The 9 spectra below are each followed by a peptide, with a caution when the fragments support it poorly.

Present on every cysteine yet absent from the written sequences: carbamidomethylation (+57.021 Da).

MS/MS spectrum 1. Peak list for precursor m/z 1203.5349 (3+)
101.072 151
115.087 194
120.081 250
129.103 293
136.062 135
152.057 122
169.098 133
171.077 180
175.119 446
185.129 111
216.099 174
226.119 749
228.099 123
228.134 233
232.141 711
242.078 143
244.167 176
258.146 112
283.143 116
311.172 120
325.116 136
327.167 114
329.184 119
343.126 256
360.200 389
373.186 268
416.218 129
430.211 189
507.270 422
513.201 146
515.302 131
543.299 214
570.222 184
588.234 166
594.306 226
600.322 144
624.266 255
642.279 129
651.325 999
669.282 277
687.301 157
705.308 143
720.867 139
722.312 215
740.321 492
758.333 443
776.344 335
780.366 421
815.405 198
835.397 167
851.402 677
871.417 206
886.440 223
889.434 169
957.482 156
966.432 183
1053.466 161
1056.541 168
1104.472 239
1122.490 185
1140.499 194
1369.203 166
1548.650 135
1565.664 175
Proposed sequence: no reliable match
Observed mass: 3607.583 Da

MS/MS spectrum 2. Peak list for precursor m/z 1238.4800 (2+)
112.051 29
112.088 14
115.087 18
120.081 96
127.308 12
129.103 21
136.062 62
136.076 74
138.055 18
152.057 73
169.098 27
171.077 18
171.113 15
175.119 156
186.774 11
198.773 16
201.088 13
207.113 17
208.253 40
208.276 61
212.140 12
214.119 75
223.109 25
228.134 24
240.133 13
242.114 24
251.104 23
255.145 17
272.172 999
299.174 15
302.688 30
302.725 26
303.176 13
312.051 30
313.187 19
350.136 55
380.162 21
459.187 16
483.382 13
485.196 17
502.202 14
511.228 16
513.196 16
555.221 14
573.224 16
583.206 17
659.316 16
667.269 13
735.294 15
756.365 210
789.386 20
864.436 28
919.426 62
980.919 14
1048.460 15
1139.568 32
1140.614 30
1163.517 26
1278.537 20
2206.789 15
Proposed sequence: none found
Observed mass: 2474.945 Da

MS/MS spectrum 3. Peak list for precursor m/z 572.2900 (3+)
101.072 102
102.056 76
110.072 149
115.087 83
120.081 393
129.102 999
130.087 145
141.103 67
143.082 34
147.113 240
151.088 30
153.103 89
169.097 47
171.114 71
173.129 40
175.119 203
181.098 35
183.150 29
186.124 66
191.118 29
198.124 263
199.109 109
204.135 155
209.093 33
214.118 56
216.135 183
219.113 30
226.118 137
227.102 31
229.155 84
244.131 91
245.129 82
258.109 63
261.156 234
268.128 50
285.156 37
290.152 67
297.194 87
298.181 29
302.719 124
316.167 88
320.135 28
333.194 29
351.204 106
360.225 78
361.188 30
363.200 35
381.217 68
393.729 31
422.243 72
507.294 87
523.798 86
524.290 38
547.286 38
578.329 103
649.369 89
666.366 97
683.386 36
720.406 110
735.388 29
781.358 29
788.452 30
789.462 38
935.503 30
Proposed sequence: S(ph)KSKVQEQAAAFVNK
Confidence: 65%
Next best: SKS(ph)KVQEQAAAFVNK (prob. 35%)
Observed mass: 1713.848 Da
Peak annotations (best match): 147.113 is y1+, 261.156 is y2+, 360.225 is y3+, 507.294 is y4+, 578.329 is y5+, 649.369 is y6+, 720.406 is y7+, 129.102 is y1-H2O+, 130.087 is y1-NH3+, 244.131 is y2-NH3+, 198.124 is b2-H3PO4+, 285.156 is b3-H3PO4+, 143.082 is b3-H3PO4++, 214.118 is int. AAA, 290.152 is int. AAF, 361.188 is int. FVN, 101.072 is imm. Q, 102.056 is imm. E, 120.081 is imm. F

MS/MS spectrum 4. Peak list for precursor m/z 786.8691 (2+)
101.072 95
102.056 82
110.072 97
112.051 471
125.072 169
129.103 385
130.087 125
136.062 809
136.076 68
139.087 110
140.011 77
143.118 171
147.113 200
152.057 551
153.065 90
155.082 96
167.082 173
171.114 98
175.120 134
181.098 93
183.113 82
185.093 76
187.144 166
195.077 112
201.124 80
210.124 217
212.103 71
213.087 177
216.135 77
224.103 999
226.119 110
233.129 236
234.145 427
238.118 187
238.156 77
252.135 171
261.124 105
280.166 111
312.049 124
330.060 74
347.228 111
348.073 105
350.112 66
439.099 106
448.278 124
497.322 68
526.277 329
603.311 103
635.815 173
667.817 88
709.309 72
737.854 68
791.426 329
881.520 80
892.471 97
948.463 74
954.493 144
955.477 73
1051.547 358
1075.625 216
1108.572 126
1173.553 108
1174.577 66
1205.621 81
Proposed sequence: ISS(ph)PGPYSQQTLSK
Confidence: 90%
Next best: IS(ph)SPGPYSQQTLSK (prob. 10%)
Calculated monoisotopic mass: 1571.7233 Da | Backbone bonds with an ion: 10 of 13 | Observed mass: 1571.724 Da
Peak annotations (best match): 147.113 is y1+, 234.145 is y2+, 347.228 is y3+, 448.278 is y4+, 791.426 is y7+, 954.493 is y8+, 1051.547 is y9+, 526.277 is y9++, 1108.572 is y10+, 1205.621 is y11+, 603.311 is y11++, 201.124 is b2+, 129.103 is y1-H2O+, 130.087 is y1-NH3+, 216.135 is y2-H2O+, 183.113 is b2-H2O+, 350.112 is b3-H2O+, 252.135 is int. PGP, 101.072 is imm. Q, 136.076 is imm. Y

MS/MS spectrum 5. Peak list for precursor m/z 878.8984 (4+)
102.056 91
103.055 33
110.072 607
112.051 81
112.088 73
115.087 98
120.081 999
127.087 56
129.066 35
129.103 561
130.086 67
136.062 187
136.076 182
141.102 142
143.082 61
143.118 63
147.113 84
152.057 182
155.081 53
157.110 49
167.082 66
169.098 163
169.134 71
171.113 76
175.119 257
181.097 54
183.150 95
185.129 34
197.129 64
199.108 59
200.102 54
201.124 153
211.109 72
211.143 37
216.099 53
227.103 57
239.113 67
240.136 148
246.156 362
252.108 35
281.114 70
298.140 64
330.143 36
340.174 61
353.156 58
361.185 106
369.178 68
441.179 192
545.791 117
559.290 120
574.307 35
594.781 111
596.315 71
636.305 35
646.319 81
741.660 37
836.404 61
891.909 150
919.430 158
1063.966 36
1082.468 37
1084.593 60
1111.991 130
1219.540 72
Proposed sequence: no peptide assigned
Observed mass: 3511.564 Da

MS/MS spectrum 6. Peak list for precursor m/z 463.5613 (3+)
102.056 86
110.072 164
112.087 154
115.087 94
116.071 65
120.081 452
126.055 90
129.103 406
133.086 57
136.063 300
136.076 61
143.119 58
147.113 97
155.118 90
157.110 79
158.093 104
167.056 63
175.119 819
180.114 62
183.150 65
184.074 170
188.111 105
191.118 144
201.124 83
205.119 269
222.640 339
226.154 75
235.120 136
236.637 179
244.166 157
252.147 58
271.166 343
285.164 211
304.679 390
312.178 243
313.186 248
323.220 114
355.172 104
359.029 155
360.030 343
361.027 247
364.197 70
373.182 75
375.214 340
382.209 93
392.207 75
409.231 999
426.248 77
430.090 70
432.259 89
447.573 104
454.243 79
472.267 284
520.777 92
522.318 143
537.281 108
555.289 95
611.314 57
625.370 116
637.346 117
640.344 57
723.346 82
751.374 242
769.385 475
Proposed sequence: ESRVT(ph)VDLPHR
Confidence: 90%
Next best: ES(ph)RVTVDLPHR (prob. 5%)
Calculated monoisotopic mass: 1387.6609 Da | Backbone bonds with an ion: 6 of 10 | Observed mass: 1387.662 Da
Peak annotations (best match): 175.119 is y1+, 312.178 is y2+, 409.231 is y3+, 205.119 is y3++, 522.318 is y4+, 637.346 is y5+, 373.182 is b3+, 157.110 is y1-H2O+, 158.093 is y1-NH3+, 392.207 is y3-NH3+, 355.172 is b3-H2O+, 454.243 is b4-H2O+, 555.289 is b5-H3PO4+, 769.385 is b7-H3PO4+, 102.056 is a1+, 110.072 is imm. H, 112.087 is imm. R-NH3

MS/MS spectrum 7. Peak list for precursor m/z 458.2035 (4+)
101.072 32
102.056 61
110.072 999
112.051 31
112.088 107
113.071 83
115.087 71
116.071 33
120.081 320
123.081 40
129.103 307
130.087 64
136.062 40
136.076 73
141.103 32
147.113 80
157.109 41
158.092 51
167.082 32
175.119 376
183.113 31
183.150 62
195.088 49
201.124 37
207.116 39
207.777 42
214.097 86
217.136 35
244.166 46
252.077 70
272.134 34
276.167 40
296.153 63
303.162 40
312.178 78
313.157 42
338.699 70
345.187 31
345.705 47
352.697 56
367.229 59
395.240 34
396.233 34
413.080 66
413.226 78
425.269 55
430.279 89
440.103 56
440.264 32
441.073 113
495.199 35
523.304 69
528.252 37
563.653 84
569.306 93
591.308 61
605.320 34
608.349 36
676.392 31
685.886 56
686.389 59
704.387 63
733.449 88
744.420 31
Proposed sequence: no confident match
Observed mass: 1828.785 Da

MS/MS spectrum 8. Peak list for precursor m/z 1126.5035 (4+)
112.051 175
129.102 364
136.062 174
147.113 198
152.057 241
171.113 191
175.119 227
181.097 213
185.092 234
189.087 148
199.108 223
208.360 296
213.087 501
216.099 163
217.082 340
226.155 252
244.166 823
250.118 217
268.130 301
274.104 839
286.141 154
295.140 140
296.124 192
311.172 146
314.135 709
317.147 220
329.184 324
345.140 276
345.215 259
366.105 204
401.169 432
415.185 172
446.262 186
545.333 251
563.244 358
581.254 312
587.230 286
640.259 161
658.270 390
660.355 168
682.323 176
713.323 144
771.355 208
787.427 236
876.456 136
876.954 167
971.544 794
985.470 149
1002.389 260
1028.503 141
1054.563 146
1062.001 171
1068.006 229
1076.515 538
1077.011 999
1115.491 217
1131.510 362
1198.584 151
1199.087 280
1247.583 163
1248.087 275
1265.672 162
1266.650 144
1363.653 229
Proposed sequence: none found
Observed mass: 4501.985 Da

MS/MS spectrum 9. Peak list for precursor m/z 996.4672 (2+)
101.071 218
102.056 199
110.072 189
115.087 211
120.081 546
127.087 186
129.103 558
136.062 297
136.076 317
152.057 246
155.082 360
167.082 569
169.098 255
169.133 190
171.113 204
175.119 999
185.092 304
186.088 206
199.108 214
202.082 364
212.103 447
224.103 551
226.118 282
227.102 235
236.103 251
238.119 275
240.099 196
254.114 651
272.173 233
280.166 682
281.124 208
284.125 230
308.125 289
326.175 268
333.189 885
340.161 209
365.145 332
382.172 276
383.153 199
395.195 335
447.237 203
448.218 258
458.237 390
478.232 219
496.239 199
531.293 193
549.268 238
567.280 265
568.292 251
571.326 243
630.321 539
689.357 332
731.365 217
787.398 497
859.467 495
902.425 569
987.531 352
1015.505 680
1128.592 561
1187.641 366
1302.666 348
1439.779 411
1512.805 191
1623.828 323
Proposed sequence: SNPSS(ph)PTLLIDSELGPER
Confidence: 70%
Next best: SNPS(ph)SPTLLIDSELGPER (prob. 20%); S(ph)NPSSPTLLIDSELGPER (prob. 5%)
Observed mass: 1990.920 Da
Peak annotations (best match): 175.119 is y1+, 458.237 is y4+, 571.326 is y5+, 787.398 is y7+, 902.425 is y8+, 1015.505 is y9+, 1128.592 is y10+, 1439.779 is y13+, 202.082 is b2+, 281.124 is b3-H2O+, 284.125 is int. GPE, 102.056 is imm. E

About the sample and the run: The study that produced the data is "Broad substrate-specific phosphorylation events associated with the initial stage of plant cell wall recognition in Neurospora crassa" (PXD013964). The origin of the sample is Neurospora crassa. Tandem mass spectra were obtained on Q Exactive.